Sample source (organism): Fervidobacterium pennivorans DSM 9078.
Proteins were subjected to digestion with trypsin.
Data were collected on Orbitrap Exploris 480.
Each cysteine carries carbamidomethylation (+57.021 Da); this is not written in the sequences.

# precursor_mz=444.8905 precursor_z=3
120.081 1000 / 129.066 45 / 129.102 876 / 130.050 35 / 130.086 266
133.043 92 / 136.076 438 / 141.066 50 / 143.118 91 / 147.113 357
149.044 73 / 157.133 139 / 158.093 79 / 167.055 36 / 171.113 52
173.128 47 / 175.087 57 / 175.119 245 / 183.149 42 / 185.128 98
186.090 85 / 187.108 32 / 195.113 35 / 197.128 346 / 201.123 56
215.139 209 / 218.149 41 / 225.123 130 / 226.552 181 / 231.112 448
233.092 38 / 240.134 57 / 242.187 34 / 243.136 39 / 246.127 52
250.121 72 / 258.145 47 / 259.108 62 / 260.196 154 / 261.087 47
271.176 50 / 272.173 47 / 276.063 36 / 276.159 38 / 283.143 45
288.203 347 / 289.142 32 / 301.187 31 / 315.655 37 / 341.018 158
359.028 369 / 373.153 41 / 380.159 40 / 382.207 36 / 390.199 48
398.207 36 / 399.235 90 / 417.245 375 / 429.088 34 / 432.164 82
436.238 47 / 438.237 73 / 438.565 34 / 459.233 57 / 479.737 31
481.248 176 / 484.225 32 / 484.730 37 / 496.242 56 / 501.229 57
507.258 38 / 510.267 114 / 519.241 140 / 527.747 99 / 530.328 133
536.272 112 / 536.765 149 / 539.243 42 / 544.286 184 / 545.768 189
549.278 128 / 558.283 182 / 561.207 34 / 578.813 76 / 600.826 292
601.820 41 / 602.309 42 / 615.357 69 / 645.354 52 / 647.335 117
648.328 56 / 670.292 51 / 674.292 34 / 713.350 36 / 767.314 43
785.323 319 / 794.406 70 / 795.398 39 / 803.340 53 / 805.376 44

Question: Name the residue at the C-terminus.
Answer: Arginine (R)

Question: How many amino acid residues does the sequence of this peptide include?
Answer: Residues: 10.

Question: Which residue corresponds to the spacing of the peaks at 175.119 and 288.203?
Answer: The peaks are 113.084 apart, matching leucine or isoleucine (L/I) with residue mass 113.084.

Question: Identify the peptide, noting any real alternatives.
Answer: ELERCDIELR, 99%

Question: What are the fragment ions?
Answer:
133.043,imm(C(cam))
158.093,y1-NH3
175.119,y1
215.139,a2
225.123,b2-H2O
243.136,b2
271.176,y2-NH3
288.203,y2
399.235,y3-H2O
417.245,y3
432.164,internal-RCD
481.248,y7++
510.267,b4-H2O
530.328,y4
536.765,y8-H2O++
545.768,y8++
561.207,internal-ERCD
602.309,y9++
645.354,y5
670.292,b5-H2O
785.323,b6-H2O
803.340,b6